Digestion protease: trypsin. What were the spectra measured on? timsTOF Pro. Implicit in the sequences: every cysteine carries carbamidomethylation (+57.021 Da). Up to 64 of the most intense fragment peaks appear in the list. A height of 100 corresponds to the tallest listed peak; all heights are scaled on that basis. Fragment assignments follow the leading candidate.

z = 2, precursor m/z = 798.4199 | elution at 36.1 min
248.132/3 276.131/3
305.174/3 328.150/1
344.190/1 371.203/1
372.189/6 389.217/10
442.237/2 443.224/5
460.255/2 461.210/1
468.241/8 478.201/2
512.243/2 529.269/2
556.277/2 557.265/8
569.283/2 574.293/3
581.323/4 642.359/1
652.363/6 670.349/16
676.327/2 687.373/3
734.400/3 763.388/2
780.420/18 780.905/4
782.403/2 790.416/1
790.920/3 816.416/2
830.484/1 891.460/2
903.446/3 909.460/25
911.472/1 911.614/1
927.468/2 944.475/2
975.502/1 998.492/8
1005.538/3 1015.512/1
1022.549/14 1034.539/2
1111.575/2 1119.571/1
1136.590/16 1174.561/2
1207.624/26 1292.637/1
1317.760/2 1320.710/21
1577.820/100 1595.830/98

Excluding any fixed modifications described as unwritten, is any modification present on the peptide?
No, nothing to report.

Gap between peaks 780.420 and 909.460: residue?
The interval measures 129.040 and matches glutamate (E), residue mass 129.043.

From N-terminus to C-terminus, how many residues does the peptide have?
A total of 14 residues.

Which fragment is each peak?
276.131	b2
305.174	y3
371.203	b3-H2O
372.189	b3-NH3
389.217	b3
442.237	b4-H2O
443.224	b4-NH3
460.255	b4
468.241	y4
556.277	b5-H2O
557.265	b5-NH3
574.293	b5
581.323	y5
652.363	y6
670.349	b6-NH3
687.373	b6
734.400	y13++
763.388	y7-NH3
780.420	y7
816.416	b7
891.460	y8-H2O
909.460	y8
927.468	b8-NH3
944.475	b8
998.492	b9-NH3
1005.538	y9-NH3
1015.512	b9
1022.549	y9
1111.575	b10-NH3
1119.571	y10-NH3
1136.590	y10
1207.624	y11
1320.710	y12
1595.830	precursor

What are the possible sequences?
QFIANLEQALYASK, 99%

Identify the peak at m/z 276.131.
The identity of the m/z 276.131 peak is b2: the first 2 residues (QF), charge 1+.